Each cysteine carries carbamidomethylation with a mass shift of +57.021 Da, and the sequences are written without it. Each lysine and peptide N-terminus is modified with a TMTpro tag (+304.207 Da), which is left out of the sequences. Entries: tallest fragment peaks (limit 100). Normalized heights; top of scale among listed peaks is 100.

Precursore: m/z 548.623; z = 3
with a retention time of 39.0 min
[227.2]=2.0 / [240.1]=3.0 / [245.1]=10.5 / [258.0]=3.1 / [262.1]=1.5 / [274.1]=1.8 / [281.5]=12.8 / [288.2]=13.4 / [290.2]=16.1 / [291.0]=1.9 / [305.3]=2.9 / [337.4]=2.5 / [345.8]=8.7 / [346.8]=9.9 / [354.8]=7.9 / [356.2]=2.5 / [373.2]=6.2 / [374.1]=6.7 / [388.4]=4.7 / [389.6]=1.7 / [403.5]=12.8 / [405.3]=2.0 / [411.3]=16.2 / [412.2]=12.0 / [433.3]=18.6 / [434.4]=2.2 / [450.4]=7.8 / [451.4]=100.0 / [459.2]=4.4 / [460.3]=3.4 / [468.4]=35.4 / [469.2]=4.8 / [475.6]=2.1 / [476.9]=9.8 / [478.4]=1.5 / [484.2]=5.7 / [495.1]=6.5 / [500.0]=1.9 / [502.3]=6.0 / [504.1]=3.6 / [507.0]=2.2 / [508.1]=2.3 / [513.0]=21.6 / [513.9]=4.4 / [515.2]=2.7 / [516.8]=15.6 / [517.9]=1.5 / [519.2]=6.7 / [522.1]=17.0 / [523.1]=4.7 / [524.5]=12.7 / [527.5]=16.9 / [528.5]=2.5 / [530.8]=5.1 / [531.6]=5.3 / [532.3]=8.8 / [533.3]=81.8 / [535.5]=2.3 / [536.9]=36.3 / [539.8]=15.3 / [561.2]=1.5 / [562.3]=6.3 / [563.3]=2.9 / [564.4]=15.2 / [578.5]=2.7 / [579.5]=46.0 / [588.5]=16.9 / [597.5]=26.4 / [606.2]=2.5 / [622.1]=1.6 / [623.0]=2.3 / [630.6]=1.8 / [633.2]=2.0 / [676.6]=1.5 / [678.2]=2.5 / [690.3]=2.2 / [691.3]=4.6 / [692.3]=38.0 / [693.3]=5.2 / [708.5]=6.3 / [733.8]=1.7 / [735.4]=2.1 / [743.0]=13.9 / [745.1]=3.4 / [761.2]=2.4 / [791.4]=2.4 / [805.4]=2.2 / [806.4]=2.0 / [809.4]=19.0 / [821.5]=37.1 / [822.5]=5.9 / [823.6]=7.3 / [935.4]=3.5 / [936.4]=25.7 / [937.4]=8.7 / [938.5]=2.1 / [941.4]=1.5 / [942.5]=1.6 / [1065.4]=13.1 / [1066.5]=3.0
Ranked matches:
* QMQEDEQK: very strong, 99%
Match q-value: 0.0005
Protein match: Paralemmin-1 (Palm, Q9Z0P4)
Location: 73-80
Protein's organism: Mus musculus
Observed mass: 1642.847 Da
Peak annotations: 451.4 = y1; 533.3 = b6^2+; 579.5 = y2; 692.3 = b3; 821.5 = b4; 597.5 = b7^2+ or y7-H2O^2+; 936.4 = b5; 433.3 = b1; 588.5 = b7-H2O^2+; 411.3 = b4^2+; 290.2 = y2^2+; 564.4 = b2; 1065.4 = b6; 403.5 = y4-H2O^2+; 524.5 = b6-H2O^2+; 476.9 = y5^2+; 937.4 = b5 isotope; 823.6 = y4; 708.5 = y3; 822.5 = b4 isotope; 693.3 = b3 isotope; 1066.5 = b6 isotope; 405.3 = a1

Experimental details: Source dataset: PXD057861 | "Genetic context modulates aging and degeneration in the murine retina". Organism: Mus musculus. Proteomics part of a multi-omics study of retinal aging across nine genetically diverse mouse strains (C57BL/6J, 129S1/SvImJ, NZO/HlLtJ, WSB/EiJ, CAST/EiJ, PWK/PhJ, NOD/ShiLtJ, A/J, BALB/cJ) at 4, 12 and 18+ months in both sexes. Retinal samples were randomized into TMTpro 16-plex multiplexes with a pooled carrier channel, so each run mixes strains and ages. Sample details: material: retina; mixed conditions: nine mouse strains at 4, 12 and 18 months, both sexes, plus pooled carrier channel. Proteins were subjected to digestion with trypsin. MS2 spectra: CID, acquired on Orbitrap Eclipse. MS2 resolution: low (0.5 m/z tolerance).